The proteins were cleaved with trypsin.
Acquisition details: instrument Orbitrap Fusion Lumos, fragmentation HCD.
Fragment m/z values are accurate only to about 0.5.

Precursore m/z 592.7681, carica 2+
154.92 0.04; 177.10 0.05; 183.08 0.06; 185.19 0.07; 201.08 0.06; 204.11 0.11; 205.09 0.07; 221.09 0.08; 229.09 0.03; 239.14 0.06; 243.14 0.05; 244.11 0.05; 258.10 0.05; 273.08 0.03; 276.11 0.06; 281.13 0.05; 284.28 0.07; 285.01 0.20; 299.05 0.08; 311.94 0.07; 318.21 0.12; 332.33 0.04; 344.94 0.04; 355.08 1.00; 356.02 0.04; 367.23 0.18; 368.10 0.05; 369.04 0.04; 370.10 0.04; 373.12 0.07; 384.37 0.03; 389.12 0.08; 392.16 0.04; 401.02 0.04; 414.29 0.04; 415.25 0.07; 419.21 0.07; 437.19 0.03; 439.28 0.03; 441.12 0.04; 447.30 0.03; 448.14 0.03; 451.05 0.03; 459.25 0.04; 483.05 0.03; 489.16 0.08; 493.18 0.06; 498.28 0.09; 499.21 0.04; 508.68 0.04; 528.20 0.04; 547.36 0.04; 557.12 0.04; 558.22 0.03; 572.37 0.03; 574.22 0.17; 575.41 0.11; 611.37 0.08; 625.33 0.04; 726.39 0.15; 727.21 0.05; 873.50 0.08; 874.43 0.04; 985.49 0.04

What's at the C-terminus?
Lysine [K].

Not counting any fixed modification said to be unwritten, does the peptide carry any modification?
Yes, specifically cyclisation to pyroglutamate on the N-terminus.

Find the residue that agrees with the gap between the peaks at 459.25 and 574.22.
The separation is 114.97, consistent with aspartate (D) at residue mass 115.03.

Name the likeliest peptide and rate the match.
[Gln->pyro-Glu]-QAEFDIMYGK
ID confidence: very strong

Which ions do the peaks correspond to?
183.08: b2, 204.11: y2, 355.08: y6-H2O++, 367.23: y3, 368.10: y3 M+1, 441.12: b4-H2O, 459.25: b4, 498.28: y4, 499.21: y4 M+1, 574.22: b5, 611.37: y5, 726.39: y6, 727.21: y6 M+1, 873.50: y7, 874.43: y7 M+1, 985.49: y8-NH3

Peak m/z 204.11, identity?
Assignment for m/z 204.11: y2, i.e. the last 2 residues (GK), charge 1+.

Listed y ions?
y2, y3, y4, y5, y6 and y7.

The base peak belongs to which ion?
The ion y6-H2O++ accounts for m/z 355.08: the last 6 residues (DIMYGK), charge 2+ after loss of water.